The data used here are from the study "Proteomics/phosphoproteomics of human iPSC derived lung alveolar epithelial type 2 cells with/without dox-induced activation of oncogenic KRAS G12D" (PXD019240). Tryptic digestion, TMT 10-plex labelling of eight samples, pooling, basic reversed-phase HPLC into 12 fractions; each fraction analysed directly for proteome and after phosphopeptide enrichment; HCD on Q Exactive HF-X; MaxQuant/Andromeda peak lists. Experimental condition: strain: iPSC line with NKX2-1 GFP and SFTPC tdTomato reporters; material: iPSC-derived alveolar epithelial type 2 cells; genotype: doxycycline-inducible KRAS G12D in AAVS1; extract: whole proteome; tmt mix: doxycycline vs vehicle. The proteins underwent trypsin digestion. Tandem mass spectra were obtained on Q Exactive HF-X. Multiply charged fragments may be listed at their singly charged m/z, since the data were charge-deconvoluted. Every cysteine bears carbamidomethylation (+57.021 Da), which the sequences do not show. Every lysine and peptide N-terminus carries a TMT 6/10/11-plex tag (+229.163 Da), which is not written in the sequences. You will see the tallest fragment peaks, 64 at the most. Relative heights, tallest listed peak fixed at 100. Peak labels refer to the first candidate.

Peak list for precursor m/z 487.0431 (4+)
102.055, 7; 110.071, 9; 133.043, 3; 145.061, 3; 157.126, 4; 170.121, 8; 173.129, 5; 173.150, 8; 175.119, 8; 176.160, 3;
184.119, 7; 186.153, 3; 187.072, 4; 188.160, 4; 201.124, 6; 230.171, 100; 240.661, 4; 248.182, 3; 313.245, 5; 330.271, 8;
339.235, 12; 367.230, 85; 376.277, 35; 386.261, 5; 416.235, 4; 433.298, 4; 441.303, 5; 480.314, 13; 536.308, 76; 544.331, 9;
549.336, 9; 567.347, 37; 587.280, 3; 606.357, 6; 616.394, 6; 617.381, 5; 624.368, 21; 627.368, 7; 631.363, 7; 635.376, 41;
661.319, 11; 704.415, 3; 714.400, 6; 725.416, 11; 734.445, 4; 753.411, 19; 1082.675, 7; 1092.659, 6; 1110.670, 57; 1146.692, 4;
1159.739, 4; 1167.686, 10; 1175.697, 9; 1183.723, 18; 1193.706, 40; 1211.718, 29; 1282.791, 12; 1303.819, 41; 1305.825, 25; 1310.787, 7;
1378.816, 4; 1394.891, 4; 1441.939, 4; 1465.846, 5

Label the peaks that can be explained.
376.277 y1 +K, 536.308 y2 +C, 635.376 y3 +V, 734.445 y4 +V, 1378.816 y8, 1465.846 y9 +S, 367.230 b1 +H, 184.119 b1++, 480.314 b2 +I, 240.661 b2++, 567.347 b3 +S, 624.368 b4 +G, 753.411 b5 +E, 1110.670 b6 +K, 1211.718 b7 +T, 606.357 b7++, 1310.787 b8 +V, 549.336 b3-H2O, 1092.659 b6-H2O, 1193.706 b7-H2O, 339.235 a1, 725.416 a5, 1082.675 a6, 1183.723 a7, 1282.791 a8, 145.061 internal SG, 173.129 internal IS-CO, 187.072 internal GE, 201.124 internal IS, 544.331 internal GEK, 631.363 internal SGEK, 102.055 imm. E, 110.071 imm. H, 133.043 imm. C(cam), 230.171 whole tag

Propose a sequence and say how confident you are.
HISGEKTVVCK
How sure: 99%

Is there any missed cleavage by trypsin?
The chain stayed uncut after K6, which makes 1.